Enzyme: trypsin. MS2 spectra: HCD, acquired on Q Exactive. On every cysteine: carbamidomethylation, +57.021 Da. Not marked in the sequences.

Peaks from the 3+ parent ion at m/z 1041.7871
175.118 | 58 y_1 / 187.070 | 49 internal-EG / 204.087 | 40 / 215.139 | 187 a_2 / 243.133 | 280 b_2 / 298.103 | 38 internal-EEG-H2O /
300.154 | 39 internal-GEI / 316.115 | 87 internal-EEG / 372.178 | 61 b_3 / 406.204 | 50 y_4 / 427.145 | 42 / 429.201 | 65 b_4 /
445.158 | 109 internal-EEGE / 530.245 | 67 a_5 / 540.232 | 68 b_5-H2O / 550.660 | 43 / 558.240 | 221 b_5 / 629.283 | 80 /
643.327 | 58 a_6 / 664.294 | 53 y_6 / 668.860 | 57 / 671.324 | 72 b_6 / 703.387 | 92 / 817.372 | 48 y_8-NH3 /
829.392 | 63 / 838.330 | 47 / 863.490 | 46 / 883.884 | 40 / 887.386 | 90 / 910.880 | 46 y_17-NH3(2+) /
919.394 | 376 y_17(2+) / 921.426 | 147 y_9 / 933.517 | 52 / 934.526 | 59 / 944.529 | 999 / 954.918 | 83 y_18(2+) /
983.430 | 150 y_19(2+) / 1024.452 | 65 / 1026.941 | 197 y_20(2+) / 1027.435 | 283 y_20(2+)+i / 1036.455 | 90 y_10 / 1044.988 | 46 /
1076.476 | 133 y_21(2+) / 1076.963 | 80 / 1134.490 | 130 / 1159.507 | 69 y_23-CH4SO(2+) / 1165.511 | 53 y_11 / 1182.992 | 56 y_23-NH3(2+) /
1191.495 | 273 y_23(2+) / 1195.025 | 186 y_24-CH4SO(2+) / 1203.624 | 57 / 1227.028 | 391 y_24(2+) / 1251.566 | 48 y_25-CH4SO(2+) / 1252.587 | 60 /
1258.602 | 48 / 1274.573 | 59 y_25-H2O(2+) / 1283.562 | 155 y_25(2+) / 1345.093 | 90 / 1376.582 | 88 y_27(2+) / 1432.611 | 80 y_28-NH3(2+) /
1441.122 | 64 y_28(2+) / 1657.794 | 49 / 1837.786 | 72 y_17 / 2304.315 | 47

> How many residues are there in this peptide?
Its length is 30 residues.

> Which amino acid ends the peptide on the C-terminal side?
The residue is arginine (R).

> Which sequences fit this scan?
#1 IEEGEIADDVSGAPM[+15.9949]DANKEDSAVEEGSSR (confidence 0.99)